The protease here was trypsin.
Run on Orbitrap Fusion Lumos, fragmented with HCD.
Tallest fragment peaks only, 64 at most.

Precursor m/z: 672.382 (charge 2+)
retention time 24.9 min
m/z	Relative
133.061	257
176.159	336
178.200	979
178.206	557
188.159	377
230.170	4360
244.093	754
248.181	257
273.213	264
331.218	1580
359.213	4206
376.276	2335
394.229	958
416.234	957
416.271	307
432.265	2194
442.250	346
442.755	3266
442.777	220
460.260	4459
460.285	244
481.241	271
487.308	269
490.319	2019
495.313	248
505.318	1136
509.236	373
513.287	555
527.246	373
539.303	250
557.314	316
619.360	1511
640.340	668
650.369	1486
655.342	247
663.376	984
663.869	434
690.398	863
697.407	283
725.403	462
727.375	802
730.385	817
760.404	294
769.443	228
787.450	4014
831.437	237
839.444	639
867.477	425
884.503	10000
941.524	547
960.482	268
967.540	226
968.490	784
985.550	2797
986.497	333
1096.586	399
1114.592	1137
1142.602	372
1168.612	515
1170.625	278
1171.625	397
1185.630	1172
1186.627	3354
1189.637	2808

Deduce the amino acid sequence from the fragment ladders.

The precursor m/z of 672.382 at charge 2+ translates to a neutral mass of 1342.749 Da.

We read the y series from the C-terminus, starting from water plus a proton (19.018):
y1 376.276: +357.258 = K(+229.16)
y2 505.318: +129.042 = E
y3 619.360: +114.042 = N
y4 690.398: +71.038 = A
y5 787.450: +97.052 = P
y6 884.503: +97.053 = P
y7 985.550: +101.047 = T
Between the last y ion and the whole peptide (MH+): 358.21 = E with the terminal +229.16

b series from the N-terminal end, starting value H+ (1.007):
b1 359.213: +358.206 = E with the terminal +229.16
b2 460.260: +101.047 = T
b3 557.314: +97.054 = P
b5 725.403: +168.089 = a gap, perhaps A + P
b6 839.444: +114.041 = N
b7 968.490: +129.046 = E
Taking water and the last b ion from MH+ leaves 357.26 = K(+229.16)

Peptide match (+229.16)-ETPPANEK(+229.16); calc. mass 1342.750 Da.

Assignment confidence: 99%
Ion assignments:
- tag ion, 230.17
- internal-NE, 244.09
- a1, 331.22
- b1, 359.21
- y1, 376.28
- y5²⁺, 394.23
- a2, 432.27
- b2-H2O, 442.25
- y6²⁺, 442.76
- b2, 460.26
- y2-H2O, 487.31
- y2, 505.32
- internal-PPANE, 509.24
- b3-H2O, 539.30
- b3, 557.31
- y3, 619.36
- precursor-H2O²⁺, 663.38
- precursor-NH3²⁺, 663.87
- y4, 690.40
- a5, 697.41
- b5, 725.40
- y5-H2O, 769.44
- y5, 787.45
- b6, 839.44
- y6-NH3, 867.48
- y6, 884.50
- y7-H2O, 967.54
- b7, 968.49
- y7, 985.55